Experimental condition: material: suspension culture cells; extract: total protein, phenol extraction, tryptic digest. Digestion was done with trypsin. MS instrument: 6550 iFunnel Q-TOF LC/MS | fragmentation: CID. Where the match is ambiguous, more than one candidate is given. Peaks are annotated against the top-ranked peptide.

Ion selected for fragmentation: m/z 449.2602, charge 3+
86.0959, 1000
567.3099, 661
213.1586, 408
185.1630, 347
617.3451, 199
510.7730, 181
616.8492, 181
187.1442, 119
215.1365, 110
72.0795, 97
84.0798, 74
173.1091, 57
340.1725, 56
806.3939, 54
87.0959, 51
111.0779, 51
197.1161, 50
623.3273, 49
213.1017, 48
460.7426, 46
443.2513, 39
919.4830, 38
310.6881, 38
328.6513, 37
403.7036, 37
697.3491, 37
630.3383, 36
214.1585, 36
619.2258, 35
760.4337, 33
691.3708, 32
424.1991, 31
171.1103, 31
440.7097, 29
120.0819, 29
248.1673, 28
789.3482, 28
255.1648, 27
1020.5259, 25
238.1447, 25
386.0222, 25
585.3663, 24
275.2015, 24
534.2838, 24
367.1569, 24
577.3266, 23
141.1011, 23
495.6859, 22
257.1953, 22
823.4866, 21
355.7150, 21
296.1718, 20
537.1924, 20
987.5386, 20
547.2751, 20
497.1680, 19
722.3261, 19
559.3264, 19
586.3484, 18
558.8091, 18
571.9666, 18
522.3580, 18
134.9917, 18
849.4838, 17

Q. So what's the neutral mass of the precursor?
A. 1344.759 Da, the result of (m/z minus 1.00728) times 3.

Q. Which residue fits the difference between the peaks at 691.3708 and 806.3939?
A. It works out to 115.0231, which fits aspartate (D) (residue mass 115.0269).

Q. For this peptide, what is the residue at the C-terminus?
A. It is lysine (K).

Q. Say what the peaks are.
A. Imm-V 72.0795, Imm-K-17 84.0798, Imm-L/I 86.0959, y3-17^2 173.1091, a2 185.1630, int LT-28 187.1442, b2 213.1586, int LT 215.1365, y2-18 257.1953, y7^2 403.7036, parent-18^3 443.2513, y9^2 510.7730, b5-18 522.3580, y5-18 559.3264, y10^2 567.3099, y5 577.3266, y11^2 616.8492, y11^2 iso1 617.3451, y6 691.3708, y7 806.3939, y8 919.4830, y9 1020.5259

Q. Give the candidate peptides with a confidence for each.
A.
1) IVLTIDNQSSKK (confidence 99%)